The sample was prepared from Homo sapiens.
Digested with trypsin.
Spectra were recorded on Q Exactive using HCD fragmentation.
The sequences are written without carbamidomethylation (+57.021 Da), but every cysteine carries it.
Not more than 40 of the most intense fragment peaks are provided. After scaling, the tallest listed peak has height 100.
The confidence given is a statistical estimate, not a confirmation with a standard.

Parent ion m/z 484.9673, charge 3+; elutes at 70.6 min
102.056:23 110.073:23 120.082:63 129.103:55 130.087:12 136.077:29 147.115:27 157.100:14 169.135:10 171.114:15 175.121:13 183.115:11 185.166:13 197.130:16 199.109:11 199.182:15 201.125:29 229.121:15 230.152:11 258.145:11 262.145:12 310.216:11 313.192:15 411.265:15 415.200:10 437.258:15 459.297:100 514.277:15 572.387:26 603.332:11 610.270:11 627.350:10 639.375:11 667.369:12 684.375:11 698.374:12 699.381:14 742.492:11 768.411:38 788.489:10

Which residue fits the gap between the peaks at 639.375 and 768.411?
The peaks are 129.036 apart, matching glutamate (E) with residue mass 129.043.

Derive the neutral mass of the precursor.
In daltons, 1451.880, from (m/z − 1.00728) × 3.

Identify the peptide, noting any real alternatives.
TPVIIDEILPSKK
Confidence in the match: confident

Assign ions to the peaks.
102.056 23 E immonium
110.073 23 unassigned
120.082 63 unassigned
129.103 55 y1-H2O
130.087 12 y1-NH3
136.077 29 unassigned
147.115 27 y1
157.100 14 unassigned
169.135 10 unassigned
171.114 15 a2
175.121 13 unassigned
183.115 11 unassigned
185.166 13 unassigned
197.130 16 unassigned
199.109 11 b2
199.182 15 unassigned
201.125 29 unassigned
229.121 15 unassigned
230.152 11 y4(2+)
258.145 11 unassigned
262.145 12 unassigned
310.216 11 int. PVI
313.192 15 int. PSK
411.265 15 b4
415.200 10 unassigned
437.258 15 unassigned
459.297 100 y4
514.277 15 unassigned
572.387 26 y5
603.332 11 unassigned
610.270 11 unassigned
627.350 10 unassigned
639.375 11 b6
667.369 12 int. PVIIDE
684.375 11 unassigned
698.374 12 unassigned
699.381 14 unassigned
742.492 11 unassigned
768.411 38 b7
788.489 10 unassigned

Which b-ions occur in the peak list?
b2, b4, b6 and b7.

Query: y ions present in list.
y1, y4 and y5.

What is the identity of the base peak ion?
Ion y4 is the peak at m/z 459.297: the last 4 residues (PSKK), charge 1+.